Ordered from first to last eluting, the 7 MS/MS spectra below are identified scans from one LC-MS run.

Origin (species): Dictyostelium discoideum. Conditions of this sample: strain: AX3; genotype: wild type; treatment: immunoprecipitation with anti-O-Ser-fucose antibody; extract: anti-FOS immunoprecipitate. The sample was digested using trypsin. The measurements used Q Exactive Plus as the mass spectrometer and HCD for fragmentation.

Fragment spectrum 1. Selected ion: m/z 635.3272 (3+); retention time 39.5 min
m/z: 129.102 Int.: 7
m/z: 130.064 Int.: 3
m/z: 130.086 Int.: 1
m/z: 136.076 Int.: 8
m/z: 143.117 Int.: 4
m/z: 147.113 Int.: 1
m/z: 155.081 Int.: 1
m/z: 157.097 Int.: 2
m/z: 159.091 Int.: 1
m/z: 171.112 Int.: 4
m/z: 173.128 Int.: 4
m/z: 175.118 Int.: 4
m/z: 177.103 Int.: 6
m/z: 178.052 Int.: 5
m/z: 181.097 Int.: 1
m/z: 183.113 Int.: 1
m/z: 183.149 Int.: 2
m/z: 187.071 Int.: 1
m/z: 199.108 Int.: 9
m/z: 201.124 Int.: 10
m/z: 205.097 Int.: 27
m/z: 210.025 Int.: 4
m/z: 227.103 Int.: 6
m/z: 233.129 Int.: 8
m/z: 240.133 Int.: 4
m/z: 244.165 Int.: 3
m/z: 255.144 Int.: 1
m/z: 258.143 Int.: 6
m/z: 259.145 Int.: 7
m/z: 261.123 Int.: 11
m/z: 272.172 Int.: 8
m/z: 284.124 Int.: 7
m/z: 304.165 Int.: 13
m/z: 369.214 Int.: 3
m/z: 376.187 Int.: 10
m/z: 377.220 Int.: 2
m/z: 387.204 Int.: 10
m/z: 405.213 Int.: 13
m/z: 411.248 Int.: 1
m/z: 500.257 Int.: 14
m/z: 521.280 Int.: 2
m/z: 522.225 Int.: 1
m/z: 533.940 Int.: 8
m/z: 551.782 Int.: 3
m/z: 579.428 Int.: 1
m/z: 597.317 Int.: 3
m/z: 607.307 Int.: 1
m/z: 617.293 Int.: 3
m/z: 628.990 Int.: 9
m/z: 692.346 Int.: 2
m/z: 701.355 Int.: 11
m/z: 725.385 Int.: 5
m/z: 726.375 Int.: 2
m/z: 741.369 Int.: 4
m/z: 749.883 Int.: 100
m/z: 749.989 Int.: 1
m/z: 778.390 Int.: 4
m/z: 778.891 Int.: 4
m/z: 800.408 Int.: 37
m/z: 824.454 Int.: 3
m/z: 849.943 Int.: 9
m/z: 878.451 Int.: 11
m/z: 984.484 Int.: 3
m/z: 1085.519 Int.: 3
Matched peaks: 175.12 y1 +R | 272.17 y2 +P | 551.78 y8++ | 701.36 y11++ +EGL | 749.88 y12++ +P | 800.41 y13++ +T | 533.94 y13+++ | 849.94 y14++ +V | 878.45 y15++ +G | 205.10 b2 +FG | 304.17 b3 +V | 405.21 b4 +T | 255.14 y2-NH3 | 411.25 y3-NH3 | 725.39 y5-NH3 | 824.45 y6-NH3 | 984.48 y7-NH3 | 692.35 y11-H2O++ | 741.37 y12-NH3++ | 387.20 b4-H2O | 177.10 a2 | 377.22 a4 | 628.99 p-H2O+++ | 129.10 GV-CO internal | 143.12 GL-CO internal | 157.10 GV internal | 171.11 GL internal | 173.13 VT-CO internal | 181.10 TP-H2O internal | 183.11 VT-H2O internal | 187.07 EG internal | 199.11 TP internal | 201.12 VT internal | 227.10 PE internal | 240.13 GVT-H2O internal | 258.14 GVT internal | 284.12 PEG internal | 159.09 imm(W)
Interpretation: FGVTPEGLTC[+57.0215]VQWRPR isolated at M+1
How sure: very high

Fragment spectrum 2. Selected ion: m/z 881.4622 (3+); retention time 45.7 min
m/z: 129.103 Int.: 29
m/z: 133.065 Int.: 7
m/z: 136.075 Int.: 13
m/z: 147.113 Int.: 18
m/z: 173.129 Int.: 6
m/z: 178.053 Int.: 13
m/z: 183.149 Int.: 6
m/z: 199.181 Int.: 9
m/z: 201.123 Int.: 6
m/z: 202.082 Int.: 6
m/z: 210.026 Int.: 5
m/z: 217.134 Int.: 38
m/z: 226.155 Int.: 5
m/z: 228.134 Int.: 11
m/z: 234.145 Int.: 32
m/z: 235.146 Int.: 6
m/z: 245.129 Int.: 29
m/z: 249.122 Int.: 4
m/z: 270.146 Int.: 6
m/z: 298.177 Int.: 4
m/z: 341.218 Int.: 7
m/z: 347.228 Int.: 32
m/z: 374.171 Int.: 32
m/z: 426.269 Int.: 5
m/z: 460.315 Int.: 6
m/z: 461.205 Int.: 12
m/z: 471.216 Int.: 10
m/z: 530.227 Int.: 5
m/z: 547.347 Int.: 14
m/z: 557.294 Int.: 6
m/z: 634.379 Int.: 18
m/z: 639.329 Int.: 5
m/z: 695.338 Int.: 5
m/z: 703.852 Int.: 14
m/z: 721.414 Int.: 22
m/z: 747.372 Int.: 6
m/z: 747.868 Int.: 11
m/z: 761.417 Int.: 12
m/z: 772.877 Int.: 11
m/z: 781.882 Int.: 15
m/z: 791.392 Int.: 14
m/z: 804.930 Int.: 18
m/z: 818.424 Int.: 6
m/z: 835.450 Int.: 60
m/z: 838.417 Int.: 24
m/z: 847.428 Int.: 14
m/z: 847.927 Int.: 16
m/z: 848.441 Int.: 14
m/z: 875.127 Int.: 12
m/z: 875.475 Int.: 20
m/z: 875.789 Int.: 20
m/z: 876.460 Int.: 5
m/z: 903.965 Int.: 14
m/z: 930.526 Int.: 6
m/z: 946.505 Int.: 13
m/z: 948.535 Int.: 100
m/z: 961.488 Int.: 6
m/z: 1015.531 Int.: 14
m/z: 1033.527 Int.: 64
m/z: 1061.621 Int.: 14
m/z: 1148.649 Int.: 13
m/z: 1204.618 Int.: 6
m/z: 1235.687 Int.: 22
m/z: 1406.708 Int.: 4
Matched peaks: 147.11 y1 +K | 234.15 y2 +S | 347.23 y3 +L | 460.32 y4 +I | 547.35 y5 +S | 634.38 y6 +S | 721.41 y7 +S | 835.45 y8 +N | 948.54 y9 +I | 1061.62 y10 +I | 1148.65 y11 +S | 1235.69 y12 +S | 804.93 y15++ +PFE | 848.44 y16++ +S | 226.16 b2 +KP | 426.27 b4 +IS | 761.42 b7 +STF | 875.48 b8 +N | 946.51 b9 +A | 1033.53 b10 +S | 639.33 b12++ +PF | 1406.71 b13 +E | 703.85 b13++ | 747.37 b14++ +S | 847.43 b16++ +SI | 903.97 b17++ +I | 1204.62 b23++ | 129.10 y1-H2O | 818.42 y8-NH3 | 930.53 y9-H2O | 1015.53 b10-H2O | 695.34 b13-NH3++ | 781.88 b15-H2O++ | 838.42 b16-H2O++ | 875.13 p-H2O+++ | 173.13 IS-CO internal | 201.12 IS internal | 202.08 NS internal | 217.13 PF-CO internal | 228.13 IN internal | 245.13 PF internal | 249.12 TF internal | 298.18 PIS internal | 341.22 IIN internal | 374.17 PFE internal | 461.21 SPFE internal | 747.87 b14++ isotope | 847.93 b16++ isotope
Interpretation: KPISSTFNASPFESSIINSSSILSK isolated at M+1
How sure: very high

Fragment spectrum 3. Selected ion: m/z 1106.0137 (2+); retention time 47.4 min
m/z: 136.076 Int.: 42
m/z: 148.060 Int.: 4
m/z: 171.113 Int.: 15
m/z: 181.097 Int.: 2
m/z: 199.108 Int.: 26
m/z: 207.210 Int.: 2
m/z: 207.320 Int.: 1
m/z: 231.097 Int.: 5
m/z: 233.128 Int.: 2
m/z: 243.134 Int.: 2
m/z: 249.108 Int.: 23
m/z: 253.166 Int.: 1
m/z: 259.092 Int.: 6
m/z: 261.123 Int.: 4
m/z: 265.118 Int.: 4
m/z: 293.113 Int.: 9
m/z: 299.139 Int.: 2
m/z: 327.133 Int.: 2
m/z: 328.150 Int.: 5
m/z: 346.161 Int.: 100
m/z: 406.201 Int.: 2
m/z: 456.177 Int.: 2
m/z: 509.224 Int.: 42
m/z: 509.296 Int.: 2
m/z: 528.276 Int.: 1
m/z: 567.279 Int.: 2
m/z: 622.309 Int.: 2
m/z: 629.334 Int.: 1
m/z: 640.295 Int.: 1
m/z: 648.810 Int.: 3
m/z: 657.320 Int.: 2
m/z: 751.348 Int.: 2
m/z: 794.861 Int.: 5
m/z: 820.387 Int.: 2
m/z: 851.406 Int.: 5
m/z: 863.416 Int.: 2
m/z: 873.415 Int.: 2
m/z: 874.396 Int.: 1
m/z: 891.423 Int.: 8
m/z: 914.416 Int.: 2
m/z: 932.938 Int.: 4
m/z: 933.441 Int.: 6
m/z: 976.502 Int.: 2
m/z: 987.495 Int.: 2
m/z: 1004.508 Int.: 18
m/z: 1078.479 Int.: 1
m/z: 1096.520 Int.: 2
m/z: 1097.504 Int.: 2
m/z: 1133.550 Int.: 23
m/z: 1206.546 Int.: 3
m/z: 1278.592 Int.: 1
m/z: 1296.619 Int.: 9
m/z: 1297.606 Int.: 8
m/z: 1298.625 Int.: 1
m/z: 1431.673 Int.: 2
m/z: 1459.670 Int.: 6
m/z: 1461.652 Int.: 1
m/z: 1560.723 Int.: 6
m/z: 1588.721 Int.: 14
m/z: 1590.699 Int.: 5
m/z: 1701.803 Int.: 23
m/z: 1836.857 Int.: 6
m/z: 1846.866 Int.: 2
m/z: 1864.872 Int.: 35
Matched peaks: 148.06 y1 +E | 249.11 y2 +T | 346.16 y3 +P | 509.22 y4 +Y | 622.31 y5 +I | 751.35 y6 +E | 914.42 y7 +Y | 259.09 b2 +EE | 528.28 b4 +LR | 657.32 b5 +E | 820.39 b6 +Y | 891.42 b7 +A | 1004.51 b8 +I | 1133.55 b9 +E | 567.28 b9++ | 1296.62 b10 +Y | 648.81 b10++ | 1459.67 b11 +Y | 1588.72 b12 +E | 794.86 b12++ | 1701.80 b13 +I | 851.41 b13++ | 1864.87 b14 +Y | 932.94 b14++ | 328.15 y3-H2O | 640.30 b5-NH3 | 873.42 b7-H2O | 874.40 b7-NH3 | 1278.59 b10-H2O | 1846.87 b14-H2O | 231.10 a2 | 1431.67 a11 | 1560.72 a12 | 171.11 PT-CO internal | 181.10 PT-H2O internal | 199.11 PT internal | 233.13 YP-CO internal | 243.13 EL internal | 261.12 YP internal | 265.12 EY-CO internal | 293.11 EY internal | 299.14 YY-CO internal | 327.13 YY internal | 406.20 IEY internal | 456.18 EYY internal | 136.08 imm(Y) | 933.44 b14++ isotope
Interpretation: EELREYAIEYYEIYPTE isolated at M+1
How sure: very high

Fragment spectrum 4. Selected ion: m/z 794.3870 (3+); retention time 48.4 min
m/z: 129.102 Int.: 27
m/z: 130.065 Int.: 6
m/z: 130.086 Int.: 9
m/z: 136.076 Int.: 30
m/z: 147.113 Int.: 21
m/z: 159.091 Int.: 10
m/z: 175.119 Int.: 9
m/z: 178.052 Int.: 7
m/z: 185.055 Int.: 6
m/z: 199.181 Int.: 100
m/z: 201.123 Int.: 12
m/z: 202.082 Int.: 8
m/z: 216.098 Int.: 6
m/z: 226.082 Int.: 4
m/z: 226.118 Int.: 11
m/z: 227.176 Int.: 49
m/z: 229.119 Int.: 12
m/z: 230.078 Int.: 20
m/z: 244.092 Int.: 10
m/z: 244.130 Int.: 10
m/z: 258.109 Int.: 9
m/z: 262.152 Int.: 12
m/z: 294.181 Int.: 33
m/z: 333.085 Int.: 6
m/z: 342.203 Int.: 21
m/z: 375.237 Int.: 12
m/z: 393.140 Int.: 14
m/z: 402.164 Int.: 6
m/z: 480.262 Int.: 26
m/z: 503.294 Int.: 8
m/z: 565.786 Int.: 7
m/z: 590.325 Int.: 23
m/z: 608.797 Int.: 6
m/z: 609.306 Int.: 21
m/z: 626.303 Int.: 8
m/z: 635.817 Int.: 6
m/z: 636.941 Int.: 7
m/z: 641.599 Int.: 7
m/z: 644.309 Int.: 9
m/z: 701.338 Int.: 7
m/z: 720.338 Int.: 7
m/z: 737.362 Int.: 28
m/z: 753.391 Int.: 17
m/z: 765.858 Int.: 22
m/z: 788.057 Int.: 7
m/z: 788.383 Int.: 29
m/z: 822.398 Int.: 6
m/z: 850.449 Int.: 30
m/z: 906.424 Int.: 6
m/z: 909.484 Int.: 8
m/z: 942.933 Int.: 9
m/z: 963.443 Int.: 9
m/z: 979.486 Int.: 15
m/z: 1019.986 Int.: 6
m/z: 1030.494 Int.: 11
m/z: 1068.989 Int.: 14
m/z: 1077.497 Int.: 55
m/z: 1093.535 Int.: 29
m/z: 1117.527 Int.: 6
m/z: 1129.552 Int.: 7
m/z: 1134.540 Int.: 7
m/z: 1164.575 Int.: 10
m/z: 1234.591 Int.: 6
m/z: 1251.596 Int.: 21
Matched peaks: 147.11 y1 +K | 294.18 y2 +F | 480.26 y3 +W | 609.31 y4 +E | 737.36 y5 +Q | 850.45 y6 +L | 979.49 y7 +E | 1093.54 y8 +N | 1164.58 y9 +A | 1251.60 y10 +S | 626.30 y10++ | 963.44 y16++ | 1019.99 y17++ +L | 1077.50 y18++ +D | 227.18 b2 +II | 342.20 b3 +D | 1030.49 b9 | 1129.55 b10 +V | 608.80 b11++ +S | 644.31 b12++ +A | 701.34 b13++ +N | 765.86 b14++ +E | 822.40 b15++ +L | 1117.53 b19++ | 129.10 y1-H2O | 130.09 y1-NH3 | 720.34 y5-NH3 | 1234.59 y10-NH3 | 1068.99 y18-NH3++ | 199.18 a2 | 788.06 p-H2O+++ | 788.38 p-NH3+++ | 201.12 ID-CO internal | 216.10 NE-CO internal | 226.08 NE-H2O internal | 229.12 ID internal | 244.09 NE internal | 244.13 DK internal | 258.11 QE internal | 333.09 DGC[+57.0215] internal | 402.16 SANE internal | 159.09 imm(W)
Interpretation: IIDLDKDGC[+57.0215]VSANELQEWFK isolated at M+1
How sure: very high

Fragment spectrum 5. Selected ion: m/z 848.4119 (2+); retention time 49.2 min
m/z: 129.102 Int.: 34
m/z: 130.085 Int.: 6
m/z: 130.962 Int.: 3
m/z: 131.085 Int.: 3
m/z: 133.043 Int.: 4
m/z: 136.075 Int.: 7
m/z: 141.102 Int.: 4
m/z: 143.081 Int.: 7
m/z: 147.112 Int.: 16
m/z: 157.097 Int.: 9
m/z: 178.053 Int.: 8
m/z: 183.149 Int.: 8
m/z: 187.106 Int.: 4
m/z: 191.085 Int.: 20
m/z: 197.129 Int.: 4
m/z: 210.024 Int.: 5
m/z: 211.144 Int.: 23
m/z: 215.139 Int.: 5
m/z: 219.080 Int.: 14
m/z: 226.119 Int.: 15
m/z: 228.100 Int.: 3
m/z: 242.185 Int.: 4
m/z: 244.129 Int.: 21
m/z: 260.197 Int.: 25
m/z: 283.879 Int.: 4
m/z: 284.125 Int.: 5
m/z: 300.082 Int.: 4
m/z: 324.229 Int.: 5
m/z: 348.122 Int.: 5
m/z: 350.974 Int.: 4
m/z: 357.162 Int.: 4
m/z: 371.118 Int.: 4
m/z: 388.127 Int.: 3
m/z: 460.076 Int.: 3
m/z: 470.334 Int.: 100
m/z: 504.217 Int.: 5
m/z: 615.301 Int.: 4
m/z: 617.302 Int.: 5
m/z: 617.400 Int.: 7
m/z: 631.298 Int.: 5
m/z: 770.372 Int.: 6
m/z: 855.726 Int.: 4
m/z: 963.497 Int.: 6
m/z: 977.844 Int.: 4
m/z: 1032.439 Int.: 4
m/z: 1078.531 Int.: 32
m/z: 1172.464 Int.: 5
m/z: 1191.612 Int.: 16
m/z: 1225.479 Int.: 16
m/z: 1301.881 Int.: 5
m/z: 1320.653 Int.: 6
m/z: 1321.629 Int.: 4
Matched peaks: 147.11 y1 +K | 260.20 y2 +L | 470.33 y4 +PL | 617.40 y5 +F | 963.50 y8 +DC[+57.0215]A | 1078.53 y9 +D | 1191.61 y10 +L | 1320.65 y11 +E | 157.10 b2 +GV | 244.13 b3 +S | 504.22 b5 +ME | 617.30 b6 +L | 1225.48 b11 | 130.09 y1-NH3 | 242.19 y2-H2O | 226.12 b3-H2O | 357.16 b4-H2O | 129.10 a2 | 183.15 PL-CO internal | 187.11 VS internal | 191.09 SM-CO internal | 211.14 PL internal | 219.08 SM internal | 324.23 PLL internal | 348.12 SME internal | 133.04 imm(C(cam))
Interpretation: GVSMELDDC[+57.0215]AFPLLK isolated at M+1
How sure: very high

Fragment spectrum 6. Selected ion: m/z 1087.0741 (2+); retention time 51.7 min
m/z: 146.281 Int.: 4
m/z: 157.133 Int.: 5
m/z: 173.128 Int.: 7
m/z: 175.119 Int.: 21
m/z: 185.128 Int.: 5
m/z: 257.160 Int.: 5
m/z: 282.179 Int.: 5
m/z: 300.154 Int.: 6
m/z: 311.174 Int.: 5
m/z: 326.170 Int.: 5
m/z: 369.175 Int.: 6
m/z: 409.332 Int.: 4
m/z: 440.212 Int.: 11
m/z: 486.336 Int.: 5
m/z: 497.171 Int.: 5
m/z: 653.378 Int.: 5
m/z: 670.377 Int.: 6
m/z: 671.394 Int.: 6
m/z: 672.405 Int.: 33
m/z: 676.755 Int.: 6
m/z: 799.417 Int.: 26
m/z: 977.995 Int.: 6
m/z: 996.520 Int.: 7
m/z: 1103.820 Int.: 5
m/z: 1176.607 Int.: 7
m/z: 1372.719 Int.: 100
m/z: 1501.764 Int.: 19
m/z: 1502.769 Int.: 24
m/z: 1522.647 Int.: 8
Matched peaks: 175.12 y1 +R | 486.34 y4 +VIV | 672.41 y6 +GE | 1176.61 y10 | 1372.72 y12 +PV | 1501.76 y13 +E | 670.38 b7 | 799.42 b8 +E | 257.16 y2-NH3 | 282.18 b3-H2O | 157.13 LA-CO internal | 185.13 LA internal | 300.15 LAD internal | 326.17 EPV internal | 440.21 EPVN internal | 1502.77 y13 isotope
Interpretation: VSLADALEPVNFQDGEVIVR isolated at M+2
How sure: high

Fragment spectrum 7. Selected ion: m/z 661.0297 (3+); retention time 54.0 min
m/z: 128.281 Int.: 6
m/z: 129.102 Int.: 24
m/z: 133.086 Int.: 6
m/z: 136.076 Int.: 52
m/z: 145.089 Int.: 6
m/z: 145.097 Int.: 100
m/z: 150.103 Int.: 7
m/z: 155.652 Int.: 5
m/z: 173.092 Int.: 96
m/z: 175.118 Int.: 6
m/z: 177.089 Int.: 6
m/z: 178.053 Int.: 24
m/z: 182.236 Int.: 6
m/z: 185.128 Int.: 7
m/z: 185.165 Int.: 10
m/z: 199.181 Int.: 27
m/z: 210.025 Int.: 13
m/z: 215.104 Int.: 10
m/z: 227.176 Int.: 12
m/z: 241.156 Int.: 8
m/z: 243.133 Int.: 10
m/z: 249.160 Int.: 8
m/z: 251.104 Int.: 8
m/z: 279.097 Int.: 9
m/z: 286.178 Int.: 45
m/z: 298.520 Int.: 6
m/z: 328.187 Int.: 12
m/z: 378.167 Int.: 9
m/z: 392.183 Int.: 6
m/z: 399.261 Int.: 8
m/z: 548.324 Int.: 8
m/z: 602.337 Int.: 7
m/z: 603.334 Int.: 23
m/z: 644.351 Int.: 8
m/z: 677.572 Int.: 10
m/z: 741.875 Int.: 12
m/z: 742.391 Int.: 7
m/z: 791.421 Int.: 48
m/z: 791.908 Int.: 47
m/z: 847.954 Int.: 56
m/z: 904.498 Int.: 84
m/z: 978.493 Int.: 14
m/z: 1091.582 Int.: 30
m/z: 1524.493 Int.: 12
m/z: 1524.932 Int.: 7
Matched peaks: 548.32 y4 | 978.49 y8 | 1091.58 y9 +I | 741.88 y12++ +DYI | 791.42 y13++ +V | 847.95 y14++ +L | 904.50 y15++ +L | 603.33 y15+++ | 173.09 b2 +TA | 286.18 b3 +L | 399.26 b4 +L | 129.10 y1-H2O | 145.10 a2 | 185.13 AL internal | 199.18 LL-CO internal | 215.10 VD internal | 227.18 LL internal | 243.13 IE internal | 251.10 DY-CO internal | 279.10 DY internal | 328.19 LVD internal | 378.17 VDY internal | 392.18 DYI internal | 136.08 imm(Y)
Interpretation: TALLVDYIIEAETC[+57.0215]LKK isolated at M+1
How sure: high